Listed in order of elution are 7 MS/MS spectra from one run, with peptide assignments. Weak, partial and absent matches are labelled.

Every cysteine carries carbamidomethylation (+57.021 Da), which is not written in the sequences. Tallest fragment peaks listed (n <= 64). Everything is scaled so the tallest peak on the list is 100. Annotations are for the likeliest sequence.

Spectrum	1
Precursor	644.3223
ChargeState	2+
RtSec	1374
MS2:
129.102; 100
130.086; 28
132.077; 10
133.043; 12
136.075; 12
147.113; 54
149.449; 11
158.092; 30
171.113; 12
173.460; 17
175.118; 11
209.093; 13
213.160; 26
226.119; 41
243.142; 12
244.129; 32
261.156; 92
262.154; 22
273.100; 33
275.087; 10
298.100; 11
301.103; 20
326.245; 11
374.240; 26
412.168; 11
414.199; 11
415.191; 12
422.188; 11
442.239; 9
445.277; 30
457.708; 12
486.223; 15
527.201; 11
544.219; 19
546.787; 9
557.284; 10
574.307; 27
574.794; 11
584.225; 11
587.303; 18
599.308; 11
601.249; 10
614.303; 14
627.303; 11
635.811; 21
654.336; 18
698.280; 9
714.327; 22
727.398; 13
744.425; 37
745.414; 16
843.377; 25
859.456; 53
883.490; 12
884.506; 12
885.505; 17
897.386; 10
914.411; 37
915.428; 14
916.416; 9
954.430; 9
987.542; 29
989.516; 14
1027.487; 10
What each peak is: {"129.102": "y1-18", "130.086": "y1-17", "133.043": "imm. C(cam)", "147.113": "y1", "171.113": "internal-GL", "244.129": "y2-17", "261.156": "y2", "273.100": "a2", "374.240": "y3", "412.168": "b3-17", "422.188": "b7^2", "445.277": "y4", "457.708": "b8^2", "527.201": "b4-17", "544.219": "b4", "557.284": "y5-17", "601.249": "b5", "635.811": "prec-17^2", "714.327": "b6", "727.398": "y7-17", "744.425": "y7", "843.377": "b7", "859.456": "y8", "897.386": "b8-17", "914.411": "b8", "987.542": "y9", "1027.487": "b9"}
Sequences that fit:
1) [+26.0157]-NCKDGLEALNK (90%)
Source protein: Alcohol dehydrogenase, iron-dependent (HMPREF0397_0443, D5RB58)

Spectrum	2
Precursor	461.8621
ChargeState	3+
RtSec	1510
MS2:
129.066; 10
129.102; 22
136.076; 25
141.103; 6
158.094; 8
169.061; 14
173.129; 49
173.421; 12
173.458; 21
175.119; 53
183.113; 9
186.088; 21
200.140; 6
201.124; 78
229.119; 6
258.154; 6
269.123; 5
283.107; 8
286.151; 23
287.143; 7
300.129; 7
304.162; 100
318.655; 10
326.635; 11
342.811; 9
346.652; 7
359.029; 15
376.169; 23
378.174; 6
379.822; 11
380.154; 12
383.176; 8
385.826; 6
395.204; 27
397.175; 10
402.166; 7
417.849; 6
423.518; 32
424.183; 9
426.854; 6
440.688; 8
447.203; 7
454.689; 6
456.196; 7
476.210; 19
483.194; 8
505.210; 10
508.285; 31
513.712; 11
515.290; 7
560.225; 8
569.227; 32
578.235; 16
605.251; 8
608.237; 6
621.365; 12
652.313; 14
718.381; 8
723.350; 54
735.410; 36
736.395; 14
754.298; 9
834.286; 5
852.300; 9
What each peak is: {"158.094": "y1-17", "175.119": "y1", "201.124": "a2", "229.119": "b2", "286.151": "y2-18", "304.162": "y2", "342.811": "y9^3", "385.826": "y10^3", "402.166": "y3-17", "423.518": "y11^3", "476.210": "y4", "513.712": "y9^2", "569.227": "y10-18^2", "578.235": "y10^2"}
Sequences that fit:
1) DLENAVVEGDER + a calcium ion in place of two protons (+37.947 Da) (site open) (40%)

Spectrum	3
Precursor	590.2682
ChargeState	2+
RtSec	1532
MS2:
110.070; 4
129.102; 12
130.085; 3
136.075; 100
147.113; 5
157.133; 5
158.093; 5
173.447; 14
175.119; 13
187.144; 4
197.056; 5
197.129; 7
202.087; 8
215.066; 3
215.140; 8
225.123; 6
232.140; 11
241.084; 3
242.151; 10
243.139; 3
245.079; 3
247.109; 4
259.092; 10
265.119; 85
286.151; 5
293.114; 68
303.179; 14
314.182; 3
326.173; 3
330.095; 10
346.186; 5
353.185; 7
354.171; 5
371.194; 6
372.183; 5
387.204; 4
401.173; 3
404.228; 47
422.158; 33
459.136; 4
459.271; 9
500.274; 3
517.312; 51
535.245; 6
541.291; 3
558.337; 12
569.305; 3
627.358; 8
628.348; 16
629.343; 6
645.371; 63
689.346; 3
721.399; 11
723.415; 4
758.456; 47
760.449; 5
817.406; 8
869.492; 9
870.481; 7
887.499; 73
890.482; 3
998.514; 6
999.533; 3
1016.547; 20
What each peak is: {"136.075": "imm. Y", "158.093": "y1-17", "175.119": "y1", "197.056": "b2-18", "215.066": "b2", "232.140": "y2", "330.095": "b3", "346.186": "y3", "459.136": "b4", "459.271": "y4", "558.337": "y5", "721.399": "y6"}
Sequences that fit:
1) [+42.0106]-DGDEYVLNGR (60%)

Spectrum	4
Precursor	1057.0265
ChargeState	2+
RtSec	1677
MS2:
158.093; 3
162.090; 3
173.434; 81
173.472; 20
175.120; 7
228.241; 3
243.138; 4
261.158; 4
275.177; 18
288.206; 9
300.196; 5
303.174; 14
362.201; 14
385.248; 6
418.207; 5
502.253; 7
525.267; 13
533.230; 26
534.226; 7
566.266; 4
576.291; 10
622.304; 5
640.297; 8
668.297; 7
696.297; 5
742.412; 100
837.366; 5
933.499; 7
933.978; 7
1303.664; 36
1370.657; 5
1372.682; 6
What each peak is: -
Sequences that fit: unknown

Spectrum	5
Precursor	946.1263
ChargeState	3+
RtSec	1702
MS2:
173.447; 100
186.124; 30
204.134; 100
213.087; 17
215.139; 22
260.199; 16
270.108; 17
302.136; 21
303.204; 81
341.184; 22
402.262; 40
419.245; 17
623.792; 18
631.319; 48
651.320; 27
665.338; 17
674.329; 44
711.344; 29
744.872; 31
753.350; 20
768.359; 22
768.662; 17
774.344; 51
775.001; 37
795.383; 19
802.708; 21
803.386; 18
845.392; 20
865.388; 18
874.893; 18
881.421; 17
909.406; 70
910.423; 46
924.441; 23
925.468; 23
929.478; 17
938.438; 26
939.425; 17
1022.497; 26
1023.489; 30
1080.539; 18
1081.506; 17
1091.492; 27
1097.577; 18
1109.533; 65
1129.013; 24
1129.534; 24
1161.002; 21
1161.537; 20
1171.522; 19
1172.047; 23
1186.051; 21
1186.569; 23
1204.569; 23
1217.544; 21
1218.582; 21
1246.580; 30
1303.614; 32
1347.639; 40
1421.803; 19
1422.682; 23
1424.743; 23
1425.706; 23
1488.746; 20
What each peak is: {"186.124": "y2-18", "204.134": "y2", "303.204": "y3", "419.245": "b3", "623.792": "b10^2", "631.319": "b5", "674.329": "b11^2", "744.872": "y13^2", "795.383": "y14^2", "881.421": "a7", "909.406": "b7", "938.438": "b15^2", "1022.497": "b8", "1080.539": "y10-17", "1097.577": "y10", "1109.533": "b9", "1161.002": "b19^2", "1217.544": "b20^2", "1246.580": "b10", "1347.639": "b11", "1424.743": "y13-64", "1488.746": "y13"}
Sequences that fit:
1) VYRPDYDISHTPM[+15.9949]FHQMEGLVVGK at M+1 (95%)
Formula: C127H191N33O37S2; Source protein: Phenylalanine--tRNA ligase alpha subunit (pheS, Q8RHB4)

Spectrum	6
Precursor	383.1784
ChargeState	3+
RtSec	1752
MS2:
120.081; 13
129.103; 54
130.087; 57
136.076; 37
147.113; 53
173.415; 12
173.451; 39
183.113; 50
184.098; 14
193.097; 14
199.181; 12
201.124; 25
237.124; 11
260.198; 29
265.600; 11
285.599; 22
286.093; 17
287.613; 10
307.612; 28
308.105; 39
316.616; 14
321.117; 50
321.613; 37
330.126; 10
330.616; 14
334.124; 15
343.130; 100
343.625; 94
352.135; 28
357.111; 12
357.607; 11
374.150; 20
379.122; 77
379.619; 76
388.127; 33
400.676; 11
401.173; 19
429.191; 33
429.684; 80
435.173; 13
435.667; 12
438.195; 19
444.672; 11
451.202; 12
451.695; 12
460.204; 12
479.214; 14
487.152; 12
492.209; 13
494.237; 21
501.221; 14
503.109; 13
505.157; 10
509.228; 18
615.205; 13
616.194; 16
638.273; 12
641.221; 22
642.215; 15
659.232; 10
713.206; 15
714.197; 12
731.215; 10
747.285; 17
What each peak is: {"129.103": "y1-18", "130.087": "y1-17", "136.076": "imm. Y", "147.113": "y1", "201.124": "a2", "260.198": "y2", "400.676": "y6-18^2", "401.173": "y6-17^2", "451.202": "y7-18^2", "451.695": "y7-17^2", "460.204": "y7^2", "501.221": "y8-17^2", "638.273": "y5-17", "642.215": "b5-18"}
Sequences that fit:
1) EVTYEDILK + a calcium ion in place of two protons (+37.947 Da) (site open) (40%)

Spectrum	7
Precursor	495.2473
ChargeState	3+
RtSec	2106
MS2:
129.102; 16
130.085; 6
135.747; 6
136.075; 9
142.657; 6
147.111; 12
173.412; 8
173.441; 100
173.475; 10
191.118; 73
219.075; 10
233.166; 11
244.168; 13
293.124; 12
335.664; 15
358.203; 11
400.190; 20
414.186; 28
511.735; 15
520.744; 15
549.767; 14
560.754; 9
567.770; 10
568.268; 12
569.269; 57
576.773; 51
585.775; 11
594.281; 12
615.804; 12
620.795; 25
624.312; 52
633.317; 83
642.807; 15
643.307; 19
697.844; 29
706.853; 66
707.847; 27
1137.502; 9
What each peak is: {"129.102": "y1-18", "130.085": "y1-17", "147.111": "y1", "191.118": "a2", "244.168": "y2", "358.203": "y3", "567.770": "y9-18^2", "568.268": "y9-17^2", "576.773": "y9^2", "624.312": "y10-18^2", "633.317": "y10^2", "697.844": "y11-18^2", "706.853": "y11^2"}
Sequences that fit:
1) AFLSQIEWLNPK with a calcium ion in place of two protons (+37.947 Da) (unlocalised) (90%)
Source protein: Uncharacterized protein (HMPREF0397_0003, D5R9W8)

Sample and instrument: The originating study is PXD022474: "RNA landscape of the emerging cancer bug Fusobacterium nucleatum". Biological source: Fusobacterium nucleatum subsp. nucleatum ATCC 23726. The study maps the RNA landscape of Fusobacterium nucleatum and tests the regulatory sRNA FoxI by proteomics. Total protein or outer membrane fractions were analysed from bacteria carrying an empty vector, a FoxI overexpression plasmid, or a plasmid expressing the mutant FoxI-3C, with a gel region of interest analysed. Digest: trypsin. MS/MS on Orbitrap Fusion, fragmentation by HCD.